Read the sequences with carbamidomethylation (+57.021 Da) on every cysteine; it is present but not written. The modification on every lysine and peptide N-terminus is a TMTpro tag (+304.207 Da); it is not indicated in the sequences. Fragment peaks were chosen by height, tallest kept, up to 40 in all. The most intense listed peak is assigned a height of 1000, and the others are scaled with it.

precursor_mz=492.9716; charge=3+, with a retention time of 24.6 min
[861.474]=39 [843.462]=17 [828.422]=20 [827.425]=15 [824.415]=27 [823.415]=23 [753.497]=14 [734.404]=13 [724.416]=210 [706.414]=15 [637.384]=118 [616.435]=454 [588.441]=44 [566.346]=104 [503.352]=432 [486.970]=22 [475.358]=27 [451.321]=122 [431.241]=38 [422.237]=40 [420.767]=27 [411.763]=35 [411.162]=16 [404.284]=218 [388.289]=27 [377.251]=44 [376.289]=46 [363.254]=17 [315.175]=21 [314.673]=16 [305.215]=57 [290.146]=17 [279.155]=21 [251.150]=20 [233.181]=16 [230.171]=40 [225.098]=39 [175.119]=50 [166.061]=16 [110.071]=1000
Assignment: VVLHSADK (very high)
Modifications: only the fixed ones
Calculated monoisotopic mass: 1475.8957 Da
Bond coverage: 7 of 7
From protein: Kinesin-like protein KIF15 (KIF15, Q9NS87)
Protein positions: 805-812
Species: Homo sapiens
Observed mass: 1475.893 Da
Order not fixed by the main ion series: none
Peak identities: 451.32 y1 | 566.35 y2 | 637.38 y3 | 724.42 y4 | 861.47 y5 | 431.24 y5++ | 404.28 b1 | 503.35 b2 | 616.44 b3 | 753.50 b4 | 377.25 b4++ | 420.77 b5++ | 843.46 y5-H2O | 422.24 y5-H2O++ | 411.76 b5-H2O++ | 376.29 a1 | 475.36 a2 | 588.44 a3 | 486.97 parent-H2O+++ | 225.10 internal HS | 251.15 internal LH | 411.16 internal HSAD | 110.07 Imm-H | 305.22 whole tag

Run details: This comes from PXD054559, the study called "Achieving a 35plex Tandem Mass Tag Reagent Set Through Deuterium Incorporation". Species: Homo sapiens. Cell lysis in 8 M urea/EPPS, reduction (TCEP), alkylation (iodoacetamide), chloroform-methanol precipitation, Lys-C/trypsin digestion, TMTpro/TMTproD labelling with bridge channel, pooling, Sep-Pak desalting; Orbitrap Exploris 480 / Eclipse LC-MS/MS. Recorded for this sample: material: cells. Digestion was done with trypsin. Fragmentation type: HCD.